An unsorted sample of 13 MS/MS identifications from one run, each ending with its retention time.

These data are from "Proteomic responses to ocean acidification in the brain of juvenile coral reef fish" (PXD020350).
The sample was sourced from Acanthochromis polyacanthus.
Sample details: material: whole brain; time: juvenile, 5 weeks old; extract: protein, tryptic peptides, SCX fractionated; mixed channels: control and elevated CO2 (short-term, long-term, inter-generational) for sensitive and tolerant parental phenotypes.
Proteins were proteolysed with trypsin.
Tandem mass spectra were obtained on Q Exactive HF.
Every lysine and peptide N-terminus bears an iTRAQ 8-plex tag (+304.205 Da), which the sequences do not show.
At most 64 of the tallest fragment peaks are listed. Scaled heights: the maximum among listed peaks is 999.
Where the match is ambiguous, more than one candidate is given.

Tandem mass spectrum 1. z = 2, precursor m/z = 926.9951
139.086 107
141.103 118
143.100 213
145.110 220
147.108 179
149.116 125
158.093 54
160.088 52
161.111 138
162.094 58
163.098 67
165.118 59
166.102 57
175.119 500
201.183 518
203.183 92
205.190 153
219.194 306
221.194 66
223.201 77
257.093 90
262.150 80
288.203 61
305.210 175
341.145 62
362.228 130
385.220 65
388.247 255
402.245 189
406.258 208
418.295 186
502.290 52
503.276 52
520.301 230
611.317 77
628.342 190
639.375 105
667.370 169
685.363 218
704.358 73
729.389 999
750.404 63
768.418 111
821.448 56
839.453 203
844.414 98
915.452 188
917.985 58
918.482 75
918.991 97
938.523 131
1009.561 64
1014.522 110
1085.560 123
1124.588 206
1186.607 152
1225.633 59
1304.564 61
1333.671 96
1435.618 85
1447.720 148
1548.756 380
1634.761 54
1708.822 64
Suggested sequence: TNFTAVADTPENLR
How sure: fairly high, 90%
Marked peaks:
mz,ion
158.093,y1-NH3
175.119,y1
288.203,y2
305.210,cleaved tag
341.145,internal PEN
385.220,y3-NH3
402.245,y3
406.258,b1
502.290,b2-H2O
503.276,b2-NH3
520.301,b2
611.317,y5-NH3
628.342,y5
639.375,a3
667.370,b3
729.389,y6
750.404,b4-H2O
768.418,b4
821.448,b5-H2O
839.453,b5
844.414,y7
915.452,y8
917.985,prec-H2O(2+)
918.482,prec-NH3(2+)
918.991,prec-NH3(2+) M+1
938.523,b6
1009.561,b7
1014.522,y9
1085.560,y10
1124.588,b8
1186.607,y11
1225.633,b9
1333.671,y12
1447.720,y13
1548.756,b12-NH3
tR = 24.4 min

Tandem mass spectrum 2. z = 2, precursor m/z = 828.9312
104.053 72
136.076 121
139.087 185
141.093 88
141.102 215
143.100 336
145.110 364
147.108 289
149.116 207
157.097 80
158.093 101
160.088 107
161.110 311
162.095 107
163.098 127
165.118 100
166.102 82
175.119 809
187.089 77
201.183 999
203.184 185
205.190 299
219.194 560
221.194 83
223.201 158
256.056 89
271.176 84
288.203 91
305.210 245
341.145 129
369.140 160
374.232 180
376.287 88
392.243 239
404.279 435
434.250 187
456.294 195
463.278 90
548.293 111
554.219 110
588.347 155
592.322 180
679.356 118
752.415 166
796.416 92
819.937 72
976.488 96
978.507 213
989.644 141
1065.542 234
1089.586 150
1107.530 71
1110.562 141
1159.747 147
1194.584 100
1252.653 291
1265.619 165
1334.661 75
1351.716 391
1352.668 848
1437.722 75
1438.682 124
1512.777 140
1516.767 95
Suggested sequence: SAESPEAMVYLR
How sure: high, 99%
Marked peaks:
mz,ion
104.053,imm M
136.076,imm Y
158.093,y1-NH3
175.119,y1
271.176,y2-NH3
288.203,y2
392.243,b1
463.278,b2
592.322,b3
679.356,b4
752.415,y6
976.488,b7
978.507,y8
1065.542,y9
1107.530,b8
1194.584,y10
1265.619,y11
tR = 24.8 min

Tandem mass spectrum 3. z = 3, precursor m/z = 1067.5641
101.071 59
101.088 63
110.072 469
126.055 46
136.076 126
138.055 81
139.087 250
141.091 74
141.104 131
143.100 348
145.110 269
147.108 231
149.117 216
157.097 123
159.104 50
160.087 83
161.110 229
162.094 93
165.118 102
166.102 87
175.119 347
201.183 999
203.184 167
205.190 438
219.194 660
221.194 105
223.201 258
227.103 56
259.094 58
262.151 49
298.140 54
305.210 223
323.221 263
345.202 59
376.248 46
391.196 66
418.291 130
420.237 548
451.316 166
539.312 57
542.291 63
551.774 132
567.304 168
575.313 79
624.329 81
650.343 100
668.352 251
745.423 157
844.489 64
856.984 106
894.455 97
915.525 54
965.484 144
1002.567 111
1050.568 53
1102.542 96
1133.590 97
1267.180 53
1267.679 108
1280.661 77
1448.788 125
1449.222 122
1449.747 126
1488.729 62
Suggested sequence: DFTPEAHVATDKFMSAVGLALSER
How sure: high, 99%
Marked peaks:
mz,ion
110.072,imm H
175.119,y1
298.140,internal PEA
305.210,cleaved tag
391.196,y3
420.237,b1
539.312,a2
551.774,b7(2+)
567.304,b2
575.313,y5
650.343,b3-H2O
668.352,b3
745.423,y7
844.489,y8
856.984,y13(2+)
894.455,b5
915.525,y9
965.484,b6
1002.567,y10
1102.542,b7
1133.590,y11
1267.180,y21(2+)
1267.679,y21(2+) M+1
1280.661,y12
1488.729,b11
tR = 37.7 min

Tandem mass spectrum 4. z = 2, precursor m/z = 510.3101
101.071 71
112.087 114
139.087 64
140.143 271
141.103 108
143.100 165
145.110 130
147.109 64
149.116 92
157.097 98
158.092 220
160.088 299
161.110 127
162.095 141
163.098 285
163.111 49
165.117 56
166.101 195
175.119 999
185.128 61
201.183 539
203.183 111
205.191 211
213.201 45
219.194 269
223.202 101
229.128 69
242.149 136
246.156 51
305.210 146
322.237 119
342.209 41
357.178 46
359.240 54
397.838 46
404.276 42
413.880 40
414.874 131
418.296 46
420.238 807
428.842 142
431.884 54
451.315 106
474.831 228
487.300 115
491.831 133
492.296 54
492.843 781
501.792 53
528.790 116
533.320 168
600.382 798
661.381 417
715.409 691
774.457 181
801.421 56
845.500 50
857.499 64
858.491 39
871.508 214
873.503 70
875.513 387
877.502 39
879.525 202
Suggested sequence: DIGAIAR
How sure: fairly high, 95%
Marked peaks:
mz,ion
112.087,imm R-NH3
158.092,y1-NH3
175.119,y1
229.128,y2-NH3
242.149,internal IGA
246.156,y2
305.210,cleaved tag
342.209,y3-NH3
359.240,y3
420.238,b1
487.300,y5
501.792,prec-NH3(2+)
533.320,b2
600.382,y6
661.381,b4
774.457,b5
845.500,b6
tR = 42.7 min

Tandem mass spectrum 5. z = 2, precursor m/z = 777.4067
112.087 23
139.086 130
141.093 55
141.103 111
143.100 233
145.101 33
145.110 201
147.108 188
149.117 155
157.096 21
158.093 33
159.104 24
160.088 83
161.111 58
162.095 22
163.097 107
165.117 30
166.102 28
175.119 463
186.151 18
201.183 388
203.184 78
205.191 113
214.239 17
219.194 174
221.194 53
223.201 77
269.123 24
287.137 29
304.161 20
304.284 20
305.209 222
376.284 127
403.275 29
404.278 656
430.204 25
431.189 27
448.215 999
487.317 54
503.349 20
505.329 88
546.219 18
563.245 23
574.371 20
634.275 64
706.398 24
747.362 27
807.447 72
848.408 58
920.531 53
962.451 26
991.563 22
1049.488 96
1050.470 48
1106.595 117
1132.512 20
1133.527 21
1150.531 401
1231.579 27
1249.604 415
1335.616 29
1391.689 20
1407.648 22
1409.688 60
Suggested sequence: VTSNTLADGSER
How sure: high, 99%
Marked peaks:
mz,ion
112.087,imm R-NH3
158.093,y1-NH3
175.119,y1
287.137,y2-NH3
304.161,y2
305.209,cleaved tag
376.284,a1
404.278,b1
430.204,y4-H2O
431.189,y4-NH3
448.215,y4
487.317,b2-H2O
505.329,b2
546.219,y5-NH3
563.245,y5
634.275,y6
706.398,b4
747.362,y7
807.447,b5
848.408,y8
920.531,b6
962.451,y9
991.563,b7
1049.488,y10
1106.595,b8
1132.512,y11-H2O
1150.531,y11
tR = 14.7 min

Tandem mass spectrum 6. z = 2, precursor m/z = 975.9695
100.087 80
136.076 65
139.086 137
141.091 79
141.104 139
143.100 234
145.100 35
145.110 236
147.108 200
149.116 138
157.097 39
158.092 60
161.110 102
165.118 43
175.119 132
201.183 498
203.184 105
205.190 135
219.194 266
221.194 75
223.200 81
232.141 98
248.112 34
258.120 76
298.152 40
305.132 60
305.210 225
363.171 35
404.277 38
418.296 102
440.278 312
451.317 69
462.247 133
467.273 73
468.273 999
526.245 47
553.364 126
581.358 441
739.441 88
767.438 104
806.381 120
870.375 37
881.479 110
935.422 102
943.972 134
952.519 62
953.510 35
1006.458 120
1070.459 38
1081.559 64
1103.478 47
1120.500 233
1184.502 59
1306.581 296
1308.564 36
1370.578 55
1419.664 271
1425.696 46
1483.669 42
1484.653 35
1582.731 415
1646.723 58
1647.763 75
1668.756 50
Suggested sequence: YLWNAETNEFM[+15.9949]GR
How sure: high, 99%
Marked peaks:
mz,ion
136.076,imm Y
158.092,y1-NH3
175.119,y1
232.141,y2
305.210,cleaved tag
440.278,a1
462.247,y4-CH4SO
468.273,b1
526.245,y4
553.364,a2
581.358,b2
739.441,a3
767.438,b3
806.381,y7-CH4SO
870.375,y7
881.479,b4
935.422,y8-CH4SO
943.972,prec-CH4SO(2+)
952.519,b5
1006.458,y9-CH4SO
1070.459,y9
1081.559,b6
1120.500,y10-CH4SO
1184.502,y10
1306.581,y11-CH4SO
1370.578,y11
1419.664,y12-CH4SO
1425.696,b9
1483.669,y12
tR = 28.9 min

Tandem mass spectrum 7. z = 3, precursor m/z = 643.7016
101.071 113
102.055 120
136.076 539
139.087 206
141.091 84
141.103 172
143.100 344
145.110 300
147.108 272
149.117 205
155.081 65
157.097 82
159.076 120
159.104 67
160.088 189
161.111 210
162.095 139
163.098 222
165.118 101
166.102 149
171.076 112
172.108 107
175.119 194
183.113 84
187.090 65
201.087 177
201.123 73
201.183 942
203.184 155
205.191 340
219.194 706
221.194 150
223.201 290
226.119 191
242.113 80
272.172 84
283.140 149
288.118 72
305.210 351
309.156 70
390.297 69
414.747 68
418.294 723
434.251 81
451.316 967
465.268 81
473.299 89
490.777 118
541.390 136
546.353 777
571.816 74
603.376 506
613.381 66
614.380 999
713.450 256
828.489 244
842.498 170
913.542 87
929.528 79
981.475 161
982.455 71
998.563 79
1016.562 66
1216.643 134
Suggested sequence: LQGPQTSAEVYK
How sure: high, 99%
Marked peaks:
mz,ion
101.071,imm Q
102.055,imm E
136.076,imm Y
155.081,internal GP
159.076,internal SA
201.087,internal AE
226.119,internal PQ
283.140,internal QGP
288.118,internal SAE
305.210,cleaved tag
390.297,a1
418.294,b1
451.316,y1
546.353,b2
603.376,b3
614.380,y2
713.450,y3
828.489,b5
842.498,y4
913.542,y5
929.528,b6
998.563,b7-H2O
1016.562,b7
1216.643,b9
tR = 20.1 min

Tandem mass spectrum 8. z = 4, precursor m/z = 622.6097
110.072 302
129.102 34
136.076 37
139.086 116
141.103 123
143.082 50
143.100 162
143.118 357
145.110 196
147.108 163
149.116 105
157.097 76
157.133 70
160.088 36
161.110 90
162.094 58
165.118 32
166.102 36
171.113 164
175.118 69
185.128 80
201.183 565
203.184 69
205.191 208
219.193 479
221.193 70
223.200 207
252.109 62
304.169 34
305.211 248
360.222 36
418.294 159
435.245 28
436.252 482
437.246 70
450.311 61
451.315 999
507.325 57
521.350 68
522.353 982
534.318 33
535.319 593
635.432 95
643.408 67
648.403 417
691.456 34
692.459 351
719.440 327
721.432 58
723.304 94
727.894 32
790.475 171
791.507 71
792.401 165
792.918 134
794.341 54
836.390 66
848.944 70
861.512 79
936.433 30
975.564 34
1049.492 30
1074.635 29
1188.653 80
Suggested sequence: MVLAAAGGVNHEELVGLAK
How sure: high, 99%
Marked peaks:
mz,ion
110.072,imm H
129.102,internal GV-CO
143.082,internal AA
143.118,internal GL-CO
157.097,internal GV
157.133,internal LA-CO
171.113,internal GL
185.128,internal LA
252.109,internal NH
305.211,cleaved tag
436.252,b1
451.315,y1
507.325,a2
522.353,y2
535.319,b2
635.432,y3
648.403,b3
692.459,y4
719.440,b4
727.894,b12(2+)
790.475,b5
792.401,b13(2+)
848.944,b14(2+)
861.512,b6
975.564,b8
1074.635,b9
1188.653,b10
tR = 29.9 min

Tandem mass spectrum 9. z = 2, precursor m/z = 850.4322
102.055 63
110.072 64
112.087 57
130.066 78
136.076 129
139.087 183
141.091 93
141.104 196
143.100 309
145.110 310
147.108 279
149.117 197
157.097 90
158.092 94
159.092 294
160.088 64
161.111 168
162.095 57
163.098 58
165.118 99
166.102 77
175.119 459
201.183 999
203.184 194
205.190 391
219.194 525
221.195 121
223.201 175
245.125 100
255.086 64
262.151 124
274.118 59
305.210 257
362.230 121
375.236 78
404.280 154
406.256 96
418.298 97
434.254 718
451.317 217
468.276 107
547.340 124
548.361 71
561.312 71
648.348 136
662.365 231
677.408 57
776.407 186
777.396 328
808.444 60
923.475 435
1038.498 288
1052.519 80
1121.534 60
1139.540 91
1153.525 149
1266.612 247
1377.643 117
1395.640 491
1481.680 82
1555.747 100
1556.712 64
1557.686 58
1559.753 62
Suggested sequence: ELDDFQSWLSR
How sure: high, 99%
Marked peaks:
mz,ion
102.055,imm E
112.087,imm R-NH3
158.092,y1-NH3
159.092,imm W
175.119,y1
245.125,y2-NH3
262.151,y2
305.210,cleaved tag
375.236,y3
406.256,a1
434.254,b1
547.340,b2
561.312,y4
648.348,y5
662.365,b3
776.407,y6
777.396,b4
923.475,y7
1038.498,y8
1052.519,b6
1121.534,b7-H2O
1139.540,b7
1153.525,y9
1266.612,y10
tR = 35.6 min

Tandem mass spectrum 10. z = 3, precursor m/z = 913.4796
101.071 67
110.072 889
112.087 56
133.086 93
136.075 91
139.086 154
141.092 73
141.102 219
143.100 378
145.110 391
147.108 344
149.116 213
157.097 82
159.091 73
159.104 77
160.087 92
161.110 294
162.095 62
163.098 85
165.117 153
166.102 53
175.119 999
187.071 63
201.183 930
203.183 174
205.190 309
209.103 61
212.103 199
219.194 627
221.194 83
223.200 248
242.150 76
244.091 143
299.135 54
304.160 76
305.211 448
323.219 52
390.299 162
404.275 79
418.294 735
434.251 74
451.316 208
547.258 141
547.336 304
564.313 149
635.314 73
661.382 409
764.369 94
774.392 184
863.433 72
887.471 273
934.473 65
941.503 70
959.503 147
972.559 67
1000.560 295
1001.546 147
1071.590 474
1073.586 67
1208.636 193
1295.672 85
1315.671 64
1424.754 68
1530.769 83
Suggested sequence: IENPNSLQDQSHALLNLWADR
How sure: high, 99%
Marked peaks:
mz,ion
101.071,imm Q
110.072,imm H
112.087,imm R-NH3
159.091,imm W
175.119,y1
187.071,internal AD
209.103,internal HA
212.103,internal NP
242.150,internal LQ
244.091,internal EN
299.135,internal PNS
305.211,cleaved tag
390.299,a1
418.294,b1
547.258,y4
547.336,b2
661.382,b3
774.392,y6
887.471,y7
941.503,b6-H2O
959.503,b6
1000.560,y8
1071.590,y9
1208.636,y10
1295.672,y11
1315.671,b9
1530.769,b11
tR = 35.1 min

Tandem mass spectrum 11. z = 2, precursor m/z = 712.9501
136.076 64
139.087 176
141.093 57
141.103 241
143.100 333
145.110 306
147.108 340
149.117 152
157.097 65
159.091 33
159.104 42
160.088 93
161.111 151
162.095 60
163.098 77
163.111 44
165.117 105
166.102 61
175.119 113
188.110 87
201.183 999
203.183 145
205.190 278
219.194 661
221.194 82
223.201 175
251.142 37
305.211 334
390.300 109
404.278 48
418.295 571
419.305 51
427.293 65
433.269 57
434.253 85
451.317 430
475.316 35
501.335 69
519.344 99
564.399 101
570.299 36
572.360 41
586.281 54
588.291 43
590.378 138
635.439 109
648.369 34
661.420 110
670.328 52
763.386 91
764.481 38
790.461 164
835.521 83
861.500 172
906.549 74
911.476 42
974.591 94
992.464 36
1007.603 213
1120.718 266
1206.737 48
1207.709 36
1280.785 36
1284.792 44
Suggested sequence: ITAAEALK
How sure: high, 99%
Marked peaks:
mz,ion
305.211,cleaved tag
390.300,a1
418.295,b1
451.317,y1
501.335,b2-H2O
519.344,b2
564.399,y2
590.378,b3
635.439,y3
661.420,b4
764.481,y4
790.461,b5
835.521,y5
861.500,b6
906.549,y6
974.591,b7
1007.603,y7
tR = 22.7 min

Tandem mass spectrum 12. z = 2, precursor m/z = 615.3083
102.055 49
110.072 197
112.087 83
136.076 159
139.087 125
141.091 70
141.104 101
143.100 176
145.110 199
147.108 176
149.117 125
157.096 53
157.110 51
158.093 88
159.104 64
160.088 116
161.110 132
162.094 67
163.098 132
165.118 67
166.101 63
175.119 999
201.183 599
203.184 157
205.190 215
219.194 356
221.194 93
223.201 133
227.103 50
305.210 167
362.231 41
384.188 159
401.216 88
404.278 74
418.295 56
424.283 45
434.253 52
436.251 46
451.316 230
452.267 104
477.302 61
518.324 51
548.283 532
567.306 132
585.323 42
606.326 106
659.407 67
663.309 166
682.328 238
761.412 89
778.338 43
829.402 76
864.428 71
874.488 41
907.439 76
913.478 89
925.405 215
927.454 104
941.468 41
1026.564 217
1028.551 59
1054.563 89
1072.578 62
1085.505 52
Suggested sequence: FDDFPER
How sure: high, 99%
Marked peaks:
mz,ion
102.055,imm E
112.087,imm R-NH3
157.110,y1-H2O
158.093,y1-NH3
175.119,y1
305.210,cleaved tag
384.188,y3-NH3
401.216,y3
424.283,a1
548.283,y4
567.306,b2
663.309,y5
682.328,b3
778.338,y6
829.402,b4
tR = 22.9 min

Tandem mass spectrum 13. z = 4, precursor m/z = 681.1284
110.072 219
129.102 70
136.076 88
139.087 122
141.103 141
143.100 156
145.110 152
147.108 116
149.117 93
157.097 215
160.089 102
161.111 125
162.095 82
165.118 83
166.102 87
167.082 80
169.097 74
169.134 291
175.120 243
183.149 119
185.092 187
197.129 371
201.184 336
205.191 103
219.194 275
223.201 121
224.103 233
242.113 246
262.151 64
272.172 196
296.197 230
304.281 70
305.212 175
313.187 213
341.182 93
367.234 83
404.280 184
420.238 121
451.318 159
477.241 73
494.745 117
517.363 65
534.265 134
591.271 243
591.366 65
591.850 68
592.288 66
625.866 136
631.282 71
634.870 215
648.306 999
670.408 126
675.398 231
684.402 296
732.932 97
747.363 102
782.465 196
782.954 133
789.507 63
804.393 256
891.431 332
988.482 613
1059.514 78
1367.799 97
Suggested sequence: DKTLDSVPVVAPSGVGGGGGTSR
How sure: high, 99%
Marked peaks:
mz,ion
129.102,internal GV-CO
141.103,internal AP-CO
157.097,internal GV
167.082,internal PS-H2O
169.097,internal AP
169.134,internal VP-CO
175.120,y1
185.092,internal PS
197.129,internal VP
224.103,internal PSG-H2O
242.113,internal PSG
262.151,y2
296.197,internal VPV
305.212,cleaved tag
341.182,internal PSGV
367.234,internal PVVA
420.238,b1
477.241,y5
494.745,y12(2+)
534.265,y6
625.866,b6-H2O(2+)
631.282,y8-NH3
634.870,b6(2+)
648.306,y8
675.398,b7-H2O(2+)
684.402,b7(2+)
732.932,b8(2+)
782.465,b9(2+)
804.393,y10
891.431,y11
988.482,y12
1059.514,y13
1367.799,b7
tR = 22.7 min